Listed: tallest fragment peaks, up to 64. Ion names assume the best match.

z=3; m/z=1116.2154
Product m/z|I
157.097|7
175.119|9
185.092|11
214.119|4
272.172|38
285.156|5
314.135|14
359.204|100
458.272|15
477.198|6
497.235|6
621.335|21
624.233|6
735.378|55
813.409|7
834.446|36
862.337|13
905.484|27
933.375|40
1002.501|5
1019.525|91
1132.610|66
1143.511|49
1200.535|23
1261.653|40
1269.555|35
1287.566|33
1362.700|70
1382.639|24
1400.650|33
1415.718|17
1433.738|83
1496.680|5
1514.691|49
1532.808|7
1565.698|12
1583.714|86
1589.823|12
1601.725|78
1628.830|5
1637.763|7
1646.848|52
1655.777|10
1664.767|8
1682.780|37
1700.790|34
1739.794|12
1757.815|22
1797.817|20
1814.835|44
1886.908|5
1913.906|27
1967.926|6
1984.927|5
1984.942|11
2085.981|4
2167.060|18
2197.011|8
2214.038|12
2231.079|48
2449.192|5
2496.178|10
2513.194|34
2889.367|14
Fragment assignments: no ion series assigned
ID: none found
Observed mass: 3345.624 Da

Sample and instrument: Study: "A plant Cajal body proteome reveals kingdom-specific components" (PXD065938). Species: Nicotiana benthamiana. Sample details: material: leaf nuclear fractions and isolated Cajal bodies; extract: fluorescence-activated sorted nuclei and particles, crosslink reversed; method: label-free, Orbitrap Exploris 480, top20 HCD; pooled peak list. Digestion was done with trypsin. Fragments with a clear isotope pattern were recalculated as singly charged ions.